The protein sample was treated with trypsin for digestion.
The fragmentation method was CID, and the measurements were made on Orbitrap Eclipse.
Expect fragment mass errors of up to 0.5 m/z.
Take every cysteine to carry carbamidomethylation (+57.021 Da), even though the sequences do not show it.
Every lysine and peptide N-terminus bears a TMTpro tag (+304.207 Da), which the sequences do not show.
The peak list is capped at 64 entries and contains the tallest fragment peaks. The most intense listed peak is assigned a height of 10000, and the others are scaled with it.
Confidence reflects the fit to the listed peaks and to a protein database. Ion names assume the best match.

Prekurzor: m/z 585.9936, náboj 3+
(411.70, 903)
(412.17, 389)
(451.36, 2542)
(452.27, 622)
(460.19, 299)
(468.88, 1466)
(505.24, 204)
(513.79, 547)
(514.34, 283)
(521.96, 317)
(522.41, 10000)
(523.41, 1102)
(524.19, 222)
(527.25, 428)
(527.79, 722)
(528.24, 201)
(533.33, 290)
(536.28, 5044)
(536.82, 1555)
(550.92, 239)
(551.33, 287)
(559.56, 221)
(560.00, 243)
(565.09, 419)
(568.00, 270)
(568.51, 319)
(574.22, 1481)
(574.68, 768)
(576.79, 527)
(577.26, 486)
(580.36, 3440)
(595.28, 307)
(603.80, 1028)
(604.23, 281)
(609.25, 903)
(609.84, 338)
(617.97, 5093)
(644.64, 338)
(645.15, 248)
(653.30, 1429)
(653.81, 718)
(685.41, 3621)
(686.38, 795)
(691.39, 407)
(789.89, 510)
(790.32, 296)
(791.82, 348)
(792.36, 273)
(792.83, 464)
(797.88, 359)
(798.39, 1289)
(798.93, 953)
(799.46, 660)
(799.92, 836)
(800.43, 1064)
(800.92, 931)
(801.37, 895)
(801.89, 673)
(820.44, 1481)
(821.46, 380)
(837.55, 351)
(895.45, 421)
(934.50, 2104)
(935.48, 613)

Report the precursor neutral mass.
1754.959 Da, which is the difference m/z − 1.00728 multiplied by 3.

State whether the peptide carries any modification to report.
No.

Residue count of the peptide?
9 residues long.

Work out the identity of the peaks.
y1 +K 451.36; y2 +A 522.41; y3 +Y 685.41; y4²⁺ +H 411.70; y5²⁺ +N 468.88; y6²⁺ +E 533.33; b3 +SLW 691.39; b4 +E 820.44; b5 +N 934.50; b6²⁺ +H 536.28; b7²⁺ +Y 617.97; b8²⁺ +A 653.30; precursor-H2O³⁺ 580.36; y1+i 452.27; y2+i 523.41; y3+i 686.38; b4+i 821.46; b5+i 935.48

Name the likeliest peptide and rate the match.
SLWENHYAK [near certain]